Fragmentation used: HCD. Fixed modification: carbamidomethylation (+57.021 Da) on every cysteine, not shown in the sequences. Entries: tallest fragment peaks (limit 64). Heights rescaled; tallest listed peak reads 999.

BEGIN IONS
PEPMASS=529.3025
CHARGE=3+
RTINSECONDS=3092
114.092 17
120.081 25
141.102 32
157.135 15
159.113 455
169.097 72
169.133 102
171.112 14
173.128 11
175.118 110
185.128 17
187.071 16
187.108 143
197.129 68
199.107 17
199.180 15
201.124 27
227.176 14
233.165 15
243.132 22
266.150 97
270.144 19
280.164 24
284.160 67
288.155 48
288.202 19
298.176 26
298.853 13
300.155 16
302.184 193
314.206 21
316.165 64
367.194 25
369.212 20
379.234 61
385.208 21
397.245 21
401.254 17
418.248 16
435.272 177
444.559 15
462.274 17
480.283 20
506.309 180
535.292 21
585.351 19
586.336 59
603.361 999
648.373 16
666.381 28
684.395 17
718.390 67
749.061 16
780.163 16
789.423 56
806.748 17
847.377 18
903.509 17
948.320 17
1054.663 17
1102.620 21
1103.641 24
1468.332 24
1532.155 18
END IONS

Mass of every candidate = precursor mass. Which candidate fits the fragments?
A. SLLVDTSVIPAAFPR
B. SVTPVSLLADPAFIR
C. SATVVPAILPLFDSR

Answer: B
For the b and y ions, the match counts are 3 for A, 13 for B and 1 for C.

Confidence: 99%
Labelled peaks:
  120.081 Imm-F
  157.135 internal LA-CO
  159.113 a2
  169.097 b2-H2O
  169.133 internal PV-CO
  171.112 internal TP-CO
  173.128 internal VT-CO
  175.118 y1
  185.128 internal LA
  187.071 internal AD
  187.108 b2
  197.129 internal PV
  199.107 internal TP
  199.180 internal LL-CO
  201.124 internal VT
  227.176 internal LL
  266.150 internal PVS-H2O
  270.144 b3-H2O
  280.164 internal VTP-H2O
  284.160 internal PVS
  288.155 b3
  288.202 y2
  298.176 internal VTP
  300.155 internal LAD
  302.184 y5++
  314.206 internal SLL
  316.165 internal PAF
  367.194 b4-H2O
  385.208 b4
  397.245 internal VTPV
  418.248 y3-NH3
  435.272 y3
  506.309 y4
  586.336 y5-NH3
  603.361 y5
  666.381 b7-H2O
  684.395 b7
  718.390 y6
  789.423 y7
  1102.620 y10